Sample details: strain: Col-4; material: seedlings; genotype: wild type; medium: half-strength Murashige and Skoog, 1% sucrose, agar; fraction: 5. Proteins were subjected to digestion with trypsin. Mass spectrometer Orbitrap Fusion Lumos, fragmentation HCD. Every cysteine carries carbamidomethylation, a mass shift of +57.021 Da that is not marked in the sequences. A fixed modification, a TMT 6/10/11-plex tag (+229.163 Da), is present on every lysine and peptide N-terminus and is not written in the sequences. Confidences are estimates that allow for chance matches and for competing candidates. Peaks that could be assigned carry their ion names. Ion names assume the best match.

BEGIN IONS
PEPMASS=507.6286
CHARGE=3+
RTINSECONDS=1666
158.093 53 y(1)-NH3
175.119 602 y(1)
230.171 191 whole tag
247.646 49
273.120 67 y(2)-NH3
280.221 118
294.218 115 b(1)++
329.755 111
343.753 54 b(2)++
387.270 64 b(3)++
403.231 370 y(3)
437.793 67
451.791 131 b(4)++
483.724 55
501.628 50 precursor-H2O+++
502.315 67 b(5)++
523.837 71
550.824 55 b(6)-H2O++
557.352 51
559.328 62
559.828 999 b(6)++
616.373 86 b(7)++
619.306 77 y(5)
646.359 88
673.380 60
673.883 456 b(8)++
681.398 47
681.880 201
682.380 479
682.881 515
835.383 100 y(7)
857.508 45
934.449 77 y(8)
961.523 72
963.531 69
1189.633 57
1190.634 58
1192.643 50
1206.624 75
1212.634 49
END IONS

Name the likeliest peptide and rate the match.
  KVSETDIDR (secure, 99%)

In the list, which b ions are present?
b1, b2, b3, b4, b5, b6, b7 and b8.

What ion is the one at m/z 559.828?
The identity of the m/z 559.828 peak is b(6)++: the first 6 residues (KVSETD), charge 2+.

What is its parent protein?
Probable beta-D-xylosidase 7 (BXL7, Q9SGZ5), residues 341 to 349 (shared; other genes: 2).

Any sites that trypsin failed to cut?
Count: 1. Location: after K1.